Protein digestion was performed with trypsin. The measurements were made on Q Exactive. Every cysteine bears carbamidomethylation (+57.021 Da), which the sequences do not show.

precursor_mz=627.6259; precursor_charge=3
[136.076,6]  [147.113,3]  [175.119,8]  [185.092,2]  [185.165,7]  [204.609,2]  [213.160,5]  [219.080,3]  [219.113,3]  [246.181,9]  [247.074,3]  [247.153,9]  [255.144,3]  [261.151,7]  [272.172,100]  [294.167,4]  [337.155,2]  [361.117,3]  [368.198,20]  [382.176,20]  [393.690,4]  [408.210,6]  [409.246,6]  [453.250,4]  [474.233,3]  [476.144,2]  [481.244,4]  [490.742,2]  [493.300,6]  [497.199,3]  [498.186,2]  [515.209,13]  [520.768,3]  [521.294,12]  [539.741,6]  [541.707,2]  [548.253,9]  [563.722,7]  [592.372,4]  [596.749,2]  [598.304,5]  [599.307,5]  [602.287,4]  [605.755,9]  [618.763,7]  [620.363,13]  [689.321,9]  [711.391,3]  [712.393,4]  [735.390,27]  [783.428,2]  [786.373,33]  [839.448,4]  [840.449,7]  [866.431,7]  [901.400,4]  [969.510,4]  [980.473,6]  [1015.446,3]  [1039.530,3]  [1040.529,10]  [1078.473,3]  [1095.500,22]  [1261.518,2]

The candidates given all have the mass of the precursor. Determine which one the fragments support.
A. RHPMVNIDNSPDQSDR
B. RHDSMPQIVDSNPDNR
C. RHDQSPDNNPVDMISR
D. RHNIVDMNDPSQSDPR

RHNIVDMNDPSQSDPR, listed as D. Matches among the b and y ions: 2 for A, 2 for B, 2 for C and 23 for D.

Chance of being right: 99%
Annotated peaks: {"y1+": 175.119, "int PS": 185.092, "int IV-CO": 185.165, "b3++": 204.609, "int IV": 213.160, "int DM-CO": 219.080, "int DM": 247.074, "y2-NH3+": 255.144, "b4++": 261.151, "y2+": 272.172, "b2+": 294.167, "int DMN": 361.117, "b6++": 368.198, "y7++": 393.690, "b3+": 408.210, "y4+": 474.233, "int DMND": 476.144, "b8++": 490.742, "a4+": 493.300, "int PSQSD": 515.209, "b4+": 521.294, "b9-NH3++": 539.741, "b9++": 548.253, "a5+": 592.372, "y5+": 602.287, "b5+": 620.363, "y6+": 689.321, "b6+": 735.390, "y7+": 786.373, "b7+": 866.431, "y8+": 901.400, "b8+": 980.473, "y9+": 1015.446, "b9-NH3+": 1078.473, "b9+": 1095.500, "y11+": 1261.518}